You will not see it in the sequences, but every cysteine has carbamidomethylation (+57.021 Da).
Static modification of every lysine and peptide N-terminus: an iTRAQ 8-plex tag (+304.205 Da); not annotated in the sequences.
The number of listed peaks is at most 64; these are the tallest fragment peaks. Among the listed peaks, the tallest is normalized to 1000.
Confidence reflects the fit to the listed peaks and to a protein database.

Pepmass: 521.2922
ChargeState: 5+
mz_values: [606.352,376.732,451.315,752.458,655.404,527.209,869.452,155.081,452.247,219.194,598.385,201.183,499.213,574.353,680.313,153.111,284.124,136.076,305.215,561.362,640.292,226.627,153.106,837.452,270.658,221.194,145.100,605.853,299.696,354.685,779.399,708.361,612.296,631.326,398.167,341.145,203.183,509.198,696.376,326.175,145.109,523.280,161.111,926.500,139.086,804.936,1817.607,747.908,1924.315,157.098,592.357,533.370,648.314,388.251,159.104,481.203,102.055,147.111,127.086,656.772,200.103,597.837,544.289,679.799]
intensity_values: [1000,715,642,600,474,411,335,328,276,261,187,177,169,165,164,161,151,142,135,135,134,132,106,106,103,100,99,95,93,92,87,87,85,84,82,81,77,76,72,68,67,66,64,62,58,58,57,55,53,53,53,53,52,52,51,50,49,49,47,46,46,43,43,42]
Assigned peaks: 451.315: y1 +K; 598.385: y2 +F; 299.696: y2++; 655.404: y3 +G; 752.458: y4 +P; 376.732: y4++; 696.376: y11++; 452.247: b1 +M(ox); 523.280: b2 +A; 708.361: b4 +QG; 779.399: b5 +A; 606.352: b6++ +K; 747.908: b9++ +PGE; 804.936: b11++ +GG; 869.452: b12++ +E; 597.837: b6-NH3++; 127.086: int(PG-CO); 155.081: int(PG); 200.103: int(AQ); 284.124: int(PGE); 341.145: int(PGEG); 398.167: int(PGEGG); 527.209: int(PGEGGE); 561.362: int(GAK); 102.055: imm. E; 305.215: cleaved tag
Candidate sequences:
1) M(ox)AQGAKPGEGGELPGFK	almost certain
Modifications: oxidation on M1; Molecular formula: C94[13C]21H188N29[15N]3O33S; Backbone bonds with an ion: 12 of 16; Precursor neutral mass: 2601.425 Da; Residues whose order the peaks leave open: Q3-G4, P7-E9

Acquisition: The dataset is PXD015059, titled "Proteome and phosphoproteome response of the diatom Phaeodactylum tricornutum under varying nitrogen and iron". Sample origin: Phaeodactylum tricornutum. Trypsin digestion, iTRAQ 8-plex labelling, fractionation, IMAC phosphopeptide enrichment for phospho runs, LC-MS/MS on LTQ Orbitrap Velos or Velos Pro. Conditions of this sample: material: cells; fraction: fraction 3. Acquisition instrument: LTQ Orbitrap Velos.